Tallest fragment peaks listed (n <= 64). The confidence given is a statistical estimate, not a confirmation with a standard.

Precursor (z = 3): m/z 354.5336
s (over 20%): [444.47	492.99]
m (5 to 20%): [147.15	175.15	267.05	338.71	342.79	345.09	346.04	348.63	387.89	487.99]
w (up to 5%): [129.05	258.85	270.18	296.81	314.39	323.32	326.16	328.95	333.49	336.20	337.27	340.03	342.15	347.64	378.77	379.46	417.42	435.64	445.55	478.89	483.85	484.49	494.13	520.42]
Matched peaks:
b2: 175.15
b3-H2O: 270.18
y5++: 323.32
p-H2O+++: 348.63
y6-H2O++: 378.77
y6++: 387.89
y7++: 444.47
y8++: 487.99
Peptide matches:
#1 SSLEEQLKK | 99%
Formula: C45H80N12O17
Theoretical neutral mass: 1060.5764 Da
Matched intensity: 56%
Bonds covered: 4 of 8
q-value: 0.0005
Source protein: Alpha-actinin, sarcomeric (CGI_10003110, K1RH58)
Position in protein: 650-658
Organism: Magallana gigas

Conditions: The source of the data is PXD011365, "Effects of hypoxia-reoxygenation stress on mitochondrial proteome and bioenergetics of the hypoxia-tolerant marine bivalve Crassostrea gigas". The sample comes from Magallana gigas. Sample conditions: material: gill mitochondria. enzyme=trypsin. Acquired with CID fragmentation. Fragment m/z values are accurate only to about 0.5.